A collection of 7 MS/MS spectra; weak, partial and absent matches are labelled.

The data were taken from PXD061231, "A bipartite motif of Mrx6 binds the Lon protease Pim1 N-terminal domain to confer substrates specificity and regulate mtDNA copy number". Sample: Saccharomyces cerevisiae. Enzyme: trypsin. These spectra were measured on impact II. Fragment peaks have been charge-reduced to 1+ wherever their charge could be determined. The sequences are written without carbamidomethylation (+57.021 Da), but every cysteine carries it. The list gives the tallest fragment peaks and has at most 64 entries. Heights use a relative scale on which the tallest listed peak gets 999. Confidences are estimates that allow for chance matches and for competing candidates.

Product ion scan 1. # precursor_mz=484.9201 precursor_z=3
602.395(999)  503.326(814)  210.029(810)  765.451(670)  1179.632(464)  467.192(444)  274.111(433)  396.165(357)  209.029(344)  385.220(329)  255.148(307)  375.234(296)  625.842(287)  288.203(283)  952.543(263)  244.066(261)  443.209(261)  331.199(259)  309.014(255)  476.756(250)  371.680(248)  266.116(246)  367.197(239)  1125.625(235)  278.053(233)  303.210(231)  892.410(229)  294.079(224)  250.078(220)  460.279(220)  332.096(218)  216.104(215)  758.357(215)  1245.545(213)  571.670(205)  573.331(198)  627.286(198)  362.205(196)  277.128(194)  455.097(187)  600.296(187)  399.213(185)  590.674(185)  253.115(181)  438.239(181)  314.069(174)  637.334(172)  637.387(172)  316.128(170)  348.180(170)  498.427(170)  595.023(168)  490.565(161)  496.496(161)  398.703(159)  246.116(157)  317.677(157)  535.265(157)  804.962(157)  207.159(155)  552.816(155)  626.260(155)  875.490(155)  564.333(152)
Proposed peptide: SGELDWYVSLRK
How sure: good, 90%
Other candidates: none
Modified residues: none
Mass error: -1.7 ppm
Species: Saccharomyces cerevisiae
Peak annotations:
602.395(999)[y5+]  503.326(814)[y4+]  210.029(810)[n/a]  765.451(670)[y6+]  1179.632(464)[y9+]  467.192(444)[n/a]  274.111(433)[n/a]  396.165(357)[n/a]  209.029(344)[n/a]  385.220(329)[n/a]  255.148(307)[n/a]  375.234(296)[n/a]  625.842(287)[n/a]  288.203(283)[n/a]  952.543(263)[n/a]  244.066(261)[n/a]  443.209(261)[n/a]  331.199(259)[n/a]  309.014(255)[n/a]  476.756(250)[n/a]  371.680(248)[n/a]  266.116(246)[n/a]  367.197(239)[n/a]  1125.625(235)[n/a]  278.053(233)[n/a]  303.210(231)[y2+]  892.410(229)[n/a]  294.079(224)[n/a]  250.078(220)[n/a]  460.279(220)[n/a]  332.096(218)[n/a]  216.104(215)[n/a]  758.357(215)[n/a]  1245.545(213)[n/a]  571.670(205)[n/a]  573.331(198)[n/a]  627.286(198)[n/a]  362.205(196)[n/a]  277.128(194)[n/a]  455.097(187)[n/a]  600.296(187)[n/a]  399.213(185)[n/a]  590.674(185)[n/a]  253.115(181)[n/a]  438.239(181)[n/a]  314.069(174)[n/a]  637.334(172)[n/a]  637.387(172)[n/a]  316.128(170)[n/a]  348.180(170)[n/a]  498.427(170)[n/a]  595.023(168)[n/a]  490.565(161)[n/a]  496.496(161)[n/a]  398.703(159)[n/a]  246.116(157)[n/a]  317.677(157)[n/a]  535.265(157)[n/a]  804.962(157)[n/a]  207.159(155)[n/a]  552.816(155)[n/a]  626.260(155)[n/a]  875.490(155)[n/a]  564.333(152)[n/a]

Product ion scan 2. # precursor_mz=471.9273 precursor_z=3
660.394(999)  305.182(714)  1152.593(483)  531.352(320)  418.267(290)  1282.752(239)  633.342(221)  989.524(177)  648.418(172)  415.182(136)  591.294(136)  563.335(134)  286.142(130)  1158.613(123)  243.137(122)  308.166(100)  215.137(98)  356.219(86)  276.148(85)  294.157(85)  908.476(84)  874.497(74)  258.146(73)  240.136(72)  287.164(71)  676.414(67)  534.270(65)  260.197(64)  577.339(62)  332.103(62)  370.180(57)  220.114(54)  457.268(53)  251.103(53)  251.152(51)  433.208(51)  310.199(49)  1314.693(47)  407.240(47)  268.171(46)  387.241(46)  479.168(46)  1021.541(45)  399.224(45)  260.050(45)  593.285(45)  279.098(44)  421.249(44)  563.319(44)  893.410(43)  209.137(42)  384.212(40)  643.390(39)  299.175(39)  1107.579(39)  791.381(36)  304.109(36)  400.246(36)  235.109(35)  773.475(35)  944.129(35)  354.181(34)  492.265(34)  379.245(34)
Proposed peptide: VGVHLGLFGNCIK
How sure: good, 90%
Other candidates: none
Modified residues: only the fixed ones
Mass error: +0.2 ppm
Species: Saccharomyces cerevisiae
Peak annotations:
660.394(999)[n/a]  305.182(714)[n/a]  1152.593(483)[n/a]  531.352(320)[n/a]  418.267(290)[n/a]  1282.752(239)[n/a]  633.342(221)[n/a]  989.524(177)[n/a]  648.418(172)[a7+]  415.182(136)[n/a]  591.294(136)[y5+]  563.335(134)[b6+]  286.142(130)[n/a]  1158.613(123)[y10+]  243.137(122)[n/a]  308.166(100)[n/a]  215.137(98)[n/a]  356.219(86)[n/a]  276.148(85)[n/a]  294.157(85)[n/a]  908.476(84)[y8+]  874.497(74)[n/a]  258.146(73)[n/a]  240.136(72)[n/a]  287.164(71)[n/a]  676.414(67)[b7+]  534.270(65)[y4+]  260.197(64)[y2+]  577.339(62)[n/a]  332.103(62)[n/a]  370.180(57)[n/a]  220.114(54)[n/a]  457.268(53)[n/a]  251.103(53)[n/a]  251.152(51)[n/a]  433.208(51)[n/a]  310.199(49)[n/a]  1314.693(47)[y12+]  407.240(47)[n/a]  268.171(46)[n/a]  387.241(46)[n/a]  479.168(46)[n/a]  1021.541(45)[y9+]  399.224(45)[n/a]  260.050(45)[n/a]  593.285(45)[n/a]  279.098(44)[n/a]  421.249(44)[n/a]  563.319(44)[n/a]  893.410(43)[n/a]  209.137(42)[n/a]  384.212(40)[n/a]  643.390(39)[n/a]  299.175(39)[n/a]  1107.579(39)[n/a]  791.381(36)[n/a]  304.109(36)[n/a]  400.246(36)[n/a]  235.109(35)[n/a]  773.475(35)[n/a]  944.129(35)[n/a]  354.181(34)[n/a]  492.265(34)[n/a]  379.245(34)[n/a]

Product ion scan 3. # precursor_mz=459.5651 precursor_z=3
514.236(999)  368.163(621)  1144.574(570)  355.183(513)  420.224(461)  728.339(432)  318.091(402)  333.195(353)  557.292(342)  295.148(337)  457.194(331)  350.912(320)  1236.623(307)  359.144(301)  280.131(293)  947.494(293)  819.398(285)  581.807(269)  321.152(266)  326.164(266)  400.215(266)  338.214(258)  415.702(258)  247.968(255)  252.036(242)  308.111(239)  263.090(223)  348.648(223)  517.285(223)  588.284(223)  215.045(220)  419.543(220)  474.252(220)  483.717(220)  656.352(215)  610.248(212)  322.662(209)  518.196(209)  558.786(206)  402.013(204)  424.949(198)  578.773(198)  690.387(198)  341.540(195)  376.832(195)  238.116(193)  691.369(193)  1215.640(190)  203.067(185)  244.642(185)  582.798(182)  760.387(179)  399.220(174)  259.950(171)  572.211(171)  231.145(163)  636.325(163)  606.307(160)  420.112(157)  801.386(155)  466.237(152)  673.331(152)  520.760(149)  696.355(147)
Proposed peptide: DVNTKEGNSVWK
How sure: good, 90%
Other candidates: none
Modified residues: none
Mass error: +0.2 ppm
Species: Saccharomyces cerevisiae
Peak annotations:
514.236(999)[b10-NH3++]  368.163(621)[n/a]  1144.574(570)[y10-H2O+]  355.183(513)[n/a]  420.224(461)[n/a]  728.339(432)[n/a]  318.091(402)[n/a]  333.195(353)[y2+]  557.292(342)[n/a]  295.148(337)[n/a]  457.194(331)[n/a]  350.912(320)[n/a]  1236.623(307)[n/a]  359.144(301)[n/a]  280.131(293)[n/a]  947.494(293)[y8+]  819.398(285)[y7+]  581.807(269)[y10++]  321.152(266)[n/a]  326.164(266)[n/a]  400.215(266)[n/a]  338.214(258)[n/a]  415.702(258)[n/a]  247.968(255)[n/a]  252.036(242)[n/a]  308.111(239)[n/a]  263.090(223)[n/a]  348.648(223)[n/a]  517.285(223)[n/a]  588.284(223)[n/a]  215.045(220)[n/a]  419.543(220)[n/a]  474.252(220)[y8++]  483.717(220)[n/a]  656.352(215)[n/a]  610.248(212)[n/a]  322.662(209)[n/a]  518.196(209)[n/a]  558.786(206)[n/a]  402.013(204)[n/a]  424.949(198)[n/a]  578.773(198)[n/a]  690.387(198)[n/a]  341.540(195)[n/a]  376.832(195)[n/a]  238.116(193)[n/a]  691.369(193)[n/a]  1215.640(190)[n/a]  203.067(185)[n/a]  244.642(185)[n/a]  582.798(182)[n/a]  760.387(179)[n/a]  399.220(174)[n/a]  259.950(171)[n/a]  572.211(171)[n/a]  231.145(163)[n/a]  636.325(163)[n/a]  606.307(160)[n/a]  420.112(157)[n/a]  801.386(155)[y7-H2O+]  466.237(152)[n/a]  673.331(152)[y6-NH3+]  520.760(149)[n/a]  696.355(147)[n/a]

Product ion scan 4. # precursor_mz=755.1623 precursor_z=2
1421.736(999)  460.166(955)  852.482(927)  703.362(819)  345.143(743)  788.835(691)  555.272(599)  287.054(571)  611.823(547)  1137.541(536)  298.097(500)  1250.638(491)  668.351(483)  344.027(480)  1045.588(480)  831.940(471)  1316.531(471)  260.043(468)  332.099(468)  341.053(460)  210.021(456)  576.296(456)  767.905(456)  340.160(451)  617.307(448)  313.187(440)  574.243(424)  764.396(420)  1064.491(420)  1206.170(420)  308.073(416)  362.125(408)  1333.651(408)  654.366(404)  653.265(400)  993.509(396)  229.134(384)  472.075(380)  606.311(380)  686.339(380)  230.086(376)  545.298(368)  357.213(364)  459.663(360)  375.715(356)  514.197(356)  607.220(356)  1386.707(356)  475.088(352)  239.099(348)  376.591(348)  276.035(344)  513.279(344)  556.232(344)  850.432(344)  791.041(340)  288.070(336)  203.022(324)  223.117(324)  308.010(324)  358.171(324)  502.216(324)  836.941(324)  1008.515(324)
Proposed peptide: no peptide assigned

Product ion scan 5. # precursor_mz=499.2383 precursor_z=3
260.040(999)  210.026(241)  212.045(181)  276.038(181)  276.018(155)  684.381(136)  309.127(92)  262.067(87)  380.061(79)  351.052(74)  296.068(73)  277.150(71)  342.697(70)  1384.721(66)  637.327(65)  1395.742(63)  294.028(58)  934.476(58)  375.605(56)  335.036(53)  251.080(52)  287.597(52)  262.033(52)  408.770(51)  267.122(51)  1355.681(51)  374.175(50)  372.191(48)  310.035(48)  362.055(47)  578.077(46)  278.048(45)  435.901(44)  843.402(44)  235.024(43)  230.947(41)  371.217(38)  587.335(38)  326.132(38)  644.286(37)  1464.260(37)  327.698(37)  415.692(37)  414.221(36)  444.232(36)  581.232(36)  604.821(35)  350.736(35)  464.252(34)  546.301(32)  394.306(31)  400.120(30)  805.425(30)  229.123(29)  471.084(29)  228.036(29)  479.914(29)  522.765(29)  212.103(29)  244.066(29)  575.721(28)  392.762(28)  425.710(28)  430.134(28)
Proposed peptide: unassigned

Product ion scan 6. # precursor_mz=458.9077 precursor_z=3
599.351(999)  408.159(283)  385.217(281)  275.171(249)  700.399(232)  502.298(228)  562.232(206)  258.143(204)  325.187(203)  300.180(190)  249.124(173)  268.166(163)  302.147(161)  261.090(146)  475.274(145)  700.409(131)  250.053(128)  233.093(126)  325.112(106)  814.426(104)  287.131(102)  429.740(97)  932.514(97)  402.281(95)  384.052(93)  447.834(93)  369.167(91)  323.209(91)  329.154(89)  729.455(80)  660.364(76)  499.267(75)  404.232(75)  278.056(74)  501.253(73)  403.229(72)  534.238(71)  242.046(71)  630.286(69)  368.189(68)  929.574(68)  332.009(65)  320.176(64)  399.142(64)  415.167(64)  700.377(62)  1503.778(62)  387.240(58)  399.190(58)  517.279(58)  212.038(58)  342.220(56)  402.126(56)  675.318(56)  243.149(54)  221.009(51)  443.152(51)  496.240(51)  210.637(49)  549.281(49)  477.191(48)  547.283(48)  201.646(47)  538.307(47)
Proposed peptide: MEFPGLTPVQQK
How sure: firm, 99%
Other candidates: none
Modified residues: none
Mass error: -0.0 ppm
Species: Saccharomyces cerevisiae
Peak annotations:
599.351(999)[y5+]  408.159(283)[b3+]  385.217(281)[y3-H2O+]  275.171(249)[y2+]  700.399(232)[y6+]  502.298(228)[y4+]  562.232(206)[b5+]  258.143(204)[y2-NH3+]  325.187(203)[internal PVQ]  300.180(190)[y5++]  249.124(173)[n/a]  268.166(163)[internal PGL]  302.147(161)[internal FPG]  261.090(146)[b2+]  475.274(145)[y9-H2O++]  700.409(131)[n/a]  250.053(128)[n/a]  233.093(126)[a2+]  325.112(106)[n/a]  814.426(104)[n/a]  287.131(102)[n/a]  429.740(97)[n/a]  932.514(97)[n/a]  402.281(95)[n/a]  384.052(93)[n/a]  447.834(93)[n/a]  369.167(91)[n/a]  323.209(91)[n/a]  329.154(89)[n/a]  729.455(80)[n/a]  660.364(76)[n/a]  499.267(75)[n/a]  404.232(75)[n/a]  278.056(74)[n/a]  501.253(73)[n/a]  403.229(72)[y3+]  534.238(71)[a5+]  242.046(71)[n/a]  630.286(69)[n/a]  368.189(68)[n/a]  929.574(68)[n/a]  332.009(65)[n/a]  320.176(64)[n/a]  399.142(64)[n/a]  415.167(64)[n/a]  700.377(62)[n/a]  1503.778(62)[n/a]  387.240(58)[n/a]  399.190(58)[n/a]  517.279(58)[n/a]  212.038(58)[n/a]  342.220(56)[n/a]  402.126(56)[n/a]  675.318(56)[b6+]  243.149(54)[n/a]  221.009(51)[n/a]  443.152(51)[n/a]  496.240(51)[n/a]  210.637(49)[n/a]  549.281(49)[n/a]  477.191(48)[n/a]  547.283(48)[n/a]  201.646(47)[n/a]  538.307(47)[n/a]

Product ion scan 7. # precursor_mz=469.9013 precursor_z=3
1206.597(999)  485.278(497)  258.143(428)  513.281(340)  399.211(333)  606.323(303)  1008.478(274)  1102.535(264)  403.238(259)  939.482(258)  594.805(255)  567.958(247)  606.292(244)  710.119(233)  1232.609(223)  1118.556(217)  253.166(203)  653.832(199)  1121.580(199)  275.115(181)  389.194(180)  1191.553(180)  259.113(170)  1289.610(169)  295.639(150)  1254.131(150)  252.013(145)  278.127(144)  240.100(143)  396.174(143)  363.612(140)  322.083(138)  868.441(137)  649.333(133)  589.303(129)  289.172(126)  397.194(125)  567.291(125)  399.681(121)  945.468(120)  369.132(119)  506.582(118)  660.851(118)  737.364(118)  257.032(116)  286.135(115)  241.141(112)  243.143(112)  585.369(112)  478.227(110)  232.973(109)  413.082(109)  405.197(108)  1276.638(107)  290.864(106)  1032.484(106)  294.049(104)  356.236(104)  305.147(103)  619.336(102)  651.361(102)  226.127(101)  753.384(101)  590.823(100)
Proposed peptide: TGQLGDVMKESSR
How sure: good, 90%
Other candidates: none
Modified residues: none
Mass error: -0.2 ppm
Species: Saccharomyces cerevisiae
Peak annotations:
1206.597(999)[n/a]  485.278(497)[n/a]  258.143(428)[n/a]  513.281(340)[n/a]  399.211(333)[n/a]  606.323(303)[y5+]  1008.478(274)[y9+]  1102.535(264)[n/a]  403.238(259)[n/a]  939.482(258)[n/a]  594.805(255)[n/a]  567.958(247)[n/a]  606.292(244)[n/a]  710.119(233)[n/a]  1232.609(223)[y11-NH3+]  1118.556(217)[n/a]  253.166(203)[n/a]  653.832(199)[y12++]  1121.580(199)[y10+]  275.115(181)[n/a]  389.194(180)[n/a]  1191.553(180)[n/a]  259.113(170)[n/a]  1289.610(169)[y12-NH3+]  295.639(150)[n/a]  1254.131(150)[n/a]  252.013(145)[n/a]  278.127(144)[n/a]  240.100(143)[n/a]  396.174(143)[n/a]  363.612(140)[n/a]  322.083(138)[n/a]  868.441(137)[n/a]  649.333(133)[n/a]  589.303(129)[y5-NH3+]  289.172(126)[n/a]  397.194(125)[n/a]  567.291(125)[n/a]  399.681(121)[n/a]  945.468(120)[n/a]  369.132(119)[n/a]  506.582(118)[n/a]  660.851(118)[n/a]  737.364(118)[y6+]  257.032(116)[n/a]  286.135(115)[n/a]  241.141(112)[n/a]  243.143(112)[n/a]  585.369(112)[n/a]  478.227(110)[y4+]  232.973(109)[n/a]  413.082(109)[n/a]  405.197(108)[n/a]  1276.638(107)[n/a]  290.864(106)[n/a]  1032.484(106)[n/a]  294.049(104)[n/a]  356.236(104)[n/a]  305.147(103)[n/a]  619.336(102)[n/a]  651.361(102)[n/a]  226.127(101)[n/a]  753.384(101)[n/a]  590.823(100)[n/a]